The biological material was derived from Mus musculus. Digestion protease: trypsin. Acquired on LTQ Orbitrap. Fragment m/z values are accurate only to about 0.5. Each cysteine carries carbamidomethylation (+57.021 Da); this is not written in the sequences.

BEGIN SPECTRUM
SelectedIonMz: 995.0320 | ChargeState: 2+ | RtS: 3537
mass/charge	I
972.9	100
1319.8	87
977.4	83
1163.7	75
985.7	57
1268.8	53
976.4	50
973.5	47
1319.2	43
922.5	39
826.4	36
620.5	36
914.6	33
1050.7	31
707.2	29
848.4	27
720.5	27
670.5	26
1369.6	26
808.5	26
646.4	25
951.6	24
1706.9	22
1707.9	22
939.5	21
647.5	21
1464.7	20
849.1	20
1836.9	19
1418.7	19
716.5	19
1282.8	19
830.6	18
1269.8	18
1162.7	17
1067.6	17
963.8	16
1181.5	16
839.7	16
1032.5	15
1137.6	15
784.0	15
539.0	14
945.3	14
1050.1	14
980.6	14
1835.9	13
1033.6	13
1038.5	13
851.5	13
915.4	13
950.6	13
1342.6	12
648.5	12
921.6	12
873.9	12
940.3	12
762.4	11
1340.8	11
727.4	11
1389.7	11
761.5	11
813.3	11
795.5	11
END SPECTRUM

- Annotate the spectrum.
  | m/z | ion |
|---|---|
| 1319.8 | y13 |
| 1163.7 | y11 |
| 985.7 | precursor-H2O^2 |
| 922.5 | y9 |
| 826.4 | b8 |
| 620.5 | y6 |
| 1050.7 | y10 |
| 670.5 | b6 |
| 1369.6 | b13 |
| 808.5 | y8 or b8-H2O |
| 939.5 | b9 |
| 1836.9 | b18 |
| 1418.7 | y14 |
| 1282.8 | b12 |
| 1067.6 | b10 |
| 1181.5 | b11 |
| 1032.5 | y10-H2O |
| 921.6 | b9-H2O |
| 940.3 | b9 13C |
| 727.4 | b7 |

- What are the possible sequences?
  LEEQAVGVIQNTSPLGAEK[+6.0201]
Estimated probability: 99%
Competing matches: none

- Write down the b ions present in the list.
  b6, b7, b8, b9, b10, b11, b12, b13 and b18.

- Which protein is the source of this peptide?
  Nesprin-3 (Syne3, Q4FZC9), residues 279 to 297.

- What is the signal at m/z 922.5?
  The m/z 922.5 peak is y9, meaning the last 9 residues (NTSPLGAEK), charge 1+.